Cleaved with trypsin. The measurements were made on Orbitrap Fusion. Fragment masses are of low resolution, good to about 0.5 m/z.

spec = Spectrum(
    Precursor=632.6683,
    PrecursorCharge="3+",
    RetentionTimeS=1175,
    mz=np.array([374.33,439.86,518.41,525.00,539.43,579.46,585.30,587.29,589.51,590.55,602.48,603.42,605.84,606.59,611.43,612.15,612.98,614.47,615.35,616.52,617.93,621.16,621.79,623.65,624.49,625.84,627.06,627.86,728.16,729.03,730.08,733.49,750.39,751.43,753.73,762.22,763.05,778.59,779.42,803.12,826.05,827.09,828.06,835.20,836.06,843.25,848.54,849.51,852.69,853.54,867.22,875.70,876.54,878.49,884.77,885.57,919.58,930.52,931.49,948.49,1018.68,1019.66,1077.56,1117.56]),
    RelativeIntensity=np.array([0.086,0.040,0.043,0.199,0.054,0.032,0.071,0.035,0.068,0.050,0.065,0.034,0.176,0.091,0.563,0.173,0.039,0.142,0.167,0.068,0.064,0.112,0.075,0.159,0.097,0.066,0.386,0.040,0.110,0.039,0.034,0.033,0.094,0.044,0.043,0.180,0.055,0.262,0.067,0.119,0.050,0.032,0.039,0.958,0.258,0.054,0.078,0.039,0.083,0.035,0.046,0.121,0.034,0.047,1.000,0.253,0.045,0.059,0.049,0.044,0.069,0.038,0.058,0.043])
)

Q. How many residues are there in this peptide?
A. Length: 17 residues.

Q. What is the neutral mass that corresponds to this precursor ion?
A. 1894.983 Da = 3 × (m/z − 1.00728).

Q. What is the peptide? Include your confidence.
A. {"KVLTSFGDAVKNM[+15.9949]DNLK": "very high, 99%"}

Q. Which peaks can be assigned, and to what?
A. 374.33 y3+, 750.39 y6+, 878.49 y7+, 525.00 y9++, 728.16 y13++, 778.59 y14++, 835.20 y15++, 884.77 y16++, 733.49 b7+, 848.54 b8+, 919.58 b9+, 1018.68 b10+, 762.22 b14++, 875.70 b16++ or y16-H2O++, 627.06 parent-H2O+++, 751.43 y6+ isotope, 849.51 b8+ isotope, 1019.66 b10+ isotope

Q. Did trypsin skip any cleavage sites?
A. It contains 2, located after K1 and K11.

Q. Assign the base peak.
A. You are looking at y16++ at m/z 884.77, which corresponds to the last 16 residues (VLTSFGDAVKNMDNLK), charge 2+.

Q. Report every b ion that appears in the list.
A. b7, b8, b9, b10 and b14.